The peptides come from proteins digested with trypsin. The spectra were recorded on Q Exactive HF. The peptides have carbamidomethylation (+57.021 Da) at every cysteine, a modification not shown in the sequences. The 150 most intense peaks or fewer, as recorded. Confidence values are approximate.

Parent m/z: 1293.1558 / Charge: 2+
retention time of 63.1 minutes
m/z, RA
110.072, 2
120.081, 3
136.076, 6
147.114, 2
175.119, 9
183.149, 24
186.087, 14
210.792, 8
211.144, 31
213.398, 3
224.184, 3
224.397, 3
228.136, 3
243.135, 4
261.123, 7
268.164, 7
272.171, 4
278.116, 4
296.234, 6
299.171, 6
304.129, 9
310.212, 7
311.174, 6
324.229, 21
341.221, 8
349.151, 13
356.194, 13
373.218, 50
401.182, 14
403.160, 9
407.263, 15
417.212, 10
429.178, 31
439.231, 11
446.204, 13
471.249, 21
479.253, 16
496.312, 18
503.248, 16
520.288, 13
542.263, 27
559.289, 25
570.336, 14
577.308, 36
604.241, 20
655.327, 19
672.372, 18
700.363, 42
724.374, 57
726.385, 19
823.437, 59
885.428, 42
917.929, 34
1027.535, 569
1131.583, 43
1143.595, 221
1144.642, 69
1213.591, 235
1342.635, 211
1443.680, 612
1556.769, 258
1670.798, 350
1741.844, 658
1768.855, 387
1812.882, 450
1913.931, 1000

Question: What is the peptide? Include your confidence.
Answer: ANYPIITAANLTEADGFVFGFPTR
ID confidence: high

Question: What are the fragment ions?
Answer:
- 175.12: y1
- 373.22: y3
- 520.29: y4
- 577.31: y5
- 724.37: y6
- 823.44: y7
- 1027.54: y9
- 1213.59: y11
- 1342.64: y12
- 1443.68: y13
- 1556.77: y14
- 1670.80: y15
- 1741.84: y16
- 1812.88: y17
- 1913.93: y18
- 186.09: b2
- 349.15: b3
- 446.20: b4
- 559.29: b5
- 672.37: b6
- 356.19: y3-17
- 429.18: b4-17
- 542.26: b5-17
- 183.15: internal PI-28
- 211.14: internal PI
- 261.12: internal YP
- 299.17: internal ANL
- 324.23: internal PII
- 496.31: internal PIITA
- 120.08: imm. F
- 136.08: imm. Y

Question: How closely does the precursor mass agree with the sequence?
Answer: With a calculated m/z of 1293.1554, the error comes to +0.3 ppm.

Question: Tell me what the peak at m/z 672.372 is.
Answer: mz=672.372; ion=b6; description=the first 6 residues (ANYPII), charge 1+